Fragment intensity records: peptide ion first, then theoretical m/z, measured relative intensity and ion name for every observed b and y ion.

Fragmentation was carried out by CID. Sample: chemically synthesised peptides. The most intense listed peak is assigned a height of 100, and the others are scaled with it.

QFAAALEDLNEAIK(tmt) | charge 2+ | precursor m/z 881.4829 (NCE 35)
376.276 : 100 y1
489.360 : 17 y2
560.397 : 7 y3
672.882 : 2 y10^2+
689.440 : 2 y4
708.401 : 1 y11^2+
743.919 : 3 y12^2+
803.482 : 6 y5
817.454 : 8 y13^2+
846.399 : 2 b8
916.567 : 1 y6
1031.593 : 6 y7
1160.636 : 5 y8
1273.720 : 5 y9
1386.690 : 3 b13

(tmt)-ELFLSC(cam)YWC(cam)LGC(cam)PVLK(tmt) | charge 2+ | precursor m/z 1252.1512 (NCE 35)
359.213 : 6 b1
376.276 : 27 y1
472.297 : 29 b2
489.360 : 36 y2
588.428 : 4 y3
619.365 : 55 b3
685.481 : 94 y4
732.449 : 49 b4
819.481 : 42 b5
842.914 : 3 y11^2+
845.512 : 21 y5
886.430 : 2 y12^2+
902.533 : 100 y6
979.512 : 37 b6
1015.617 : 48 y7
1016.506 : 13 y14^2+
1073.048 : 3 y15^2+
1142.575 : 67 b7
1175.648 : 73 y8
1328.655 : 46 b8
1361.727 : 61 y9
1488.685 : 40 b9
1524.790 : 34 y10
1601.769 : 45 b10
1658.791 : 24 b11
1684.821 : 27 y11
1771.853 : 54 y12
1818.822 : 37 b12
1884.937 : 21 y13

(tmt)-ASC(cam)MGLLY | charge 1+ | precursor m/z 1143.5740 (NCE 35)
388.239 : 3 b2
548.270 : 9 b3
679.310 : 12 b4
736.332 : 31 b5
849.416 : 86 b6
962.500 : 100 b7

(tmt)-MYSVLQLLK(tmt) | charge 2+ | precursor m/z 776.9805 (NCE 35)
361.211 : 44 b1
376.276 : 86 y1
489.360 : 73 y2
524.274 : 47 b2
602.444 : 66 y3
611.306 : 73 b3
710.374 : 85 b4
730.502 : 67 y4
823.459 : 74 b5
843.586 : 100 y5
942.655 : 32 y6
951.517 : 91 b6
1029.687 : 62 y7
1064.601 : 73 b7
1177.685 : 46 b8
1192.750 : 58 y8

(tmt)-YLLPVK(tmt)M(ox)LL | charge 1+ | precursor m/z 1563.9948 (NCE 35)
506.318 : 11 b2
619.402 : 40 b3
716.454 : 5 b4
749.479 : 9 y4
815.523 : 22 b5
945.600 : 83 y6
1058.684 : 20 y7
1171.769 : 23 y8
1172.781 : 100 b6
1319.816 : 38 b7
1432.900 : 68 b8

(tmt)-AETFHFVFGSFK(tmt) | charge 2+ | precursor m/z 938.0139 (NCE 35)
301.207 : 8 b1
376.276 : 36 y1
430.250 : 26 b2
457.271 : 3 y6^2+
481.750 : 4 b6^2+
523.344 : 20 y2
530.805 : 6 y7^2+
531.298 : 27 b3
599.335 : 3 y8^2+
604.819 : 3 b8^2+
610.376 : 16 y3
633.329 : 5 b9^2+
667.398 : 42 y4
672.869 : 2 y9^2+
678.366 : 38 b4
723.393 : 3 y10^2+
787.914 : 20 y11^2+
814.466 : 84 y5
815.425 : 100 b5
913.534 : 60 y6
962.493 : 42 b6
1060.603 : 56 y7
1061.562 : 75 b7
1197.662 : 38 y8
1208.630 : 21 b8
1265.652 : 9 b9
1344.730 : 16 y9
1352.684 : 3 b10
1445.778 : 9 y10
1499.752 : 3 b11
1574.820 : 4 y11

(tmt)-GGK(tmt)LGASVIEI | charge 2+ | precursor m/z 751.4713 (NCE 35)
436.292 : 2 b5^2+
471.810 : 5 b6^2+
515.326 : 21 b7^2+
564.861 : 55 b8^2+
621.403 : 63 b9^2+
685.924 : 100 b10^2+
701.471 : 2 b3
814.555 : 2 b4
942.614 : 2 b6
1029.646 : 1 b7
1128.714 : 3 b8
1241.798 : 2 b9

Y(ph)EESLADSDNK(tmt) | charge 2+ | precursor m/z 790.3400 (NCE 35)
373.080 : 11 b2
376.276 : 24 y1
439.724 : 2 y6^2+
490.319 : 17 y2
496.267 : 1 y7^2+
502.122 : 10 b3
539.783 : 2 y8^2+
589.154 : 12 b4
604.304 : 18 y9^2+
605.346 : 19 y3
668.825 : 4 y10^2+
692.378 : 34 y4
702.238 : 37 b5
773.275 : 100 b6
807.405 : 61 y5
878.442 : 100 y6
888.302 : 15 b7
975.334 : 4 b8
991.526 : 18 y7
1078.558 : 19 y8
1090.361 : 8 b9
1204.404 : 8 b10
1207.600 : 3 y9

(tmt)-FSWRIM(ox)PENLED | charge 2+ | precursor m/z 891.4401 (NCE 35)
646.837 : 29 b8^2+
703.858 : 29 b9^2+
716.310 : 29 y6
760.400 : 29 b10^2+
806.451 : 14 b4
824.921 : 100 b11^2+
863.345 : 29 y7
1066.571 : 29 b6

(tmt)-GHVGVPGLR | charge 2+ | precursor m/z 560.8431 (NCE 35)
175.119 : 16 y1
271.176 : 1 y5^2+
287.192 : 12 b1
288.203 : 10 y2
290.674 : 3 b4^2+
299.687 : 4 y6^2+
340.208 : 4 b5^2+
345.224 : 8 y3
388.734 : 2 b6^2+
417.751 : 20 y8^2+
424.251 : 33 b2
442.277 : 40 y4
473.787 : 17 b8^2+
523.319 : 39 b3
541.346 : 12 y5
580.340 : 34 b4
598.367 : 50 y6
679.409 : 100 b5
697.436 : 34 y7
776.462 : 1 b6
833.483 : 7 b7
834.494 : 24 y8
946.567 : 26 b8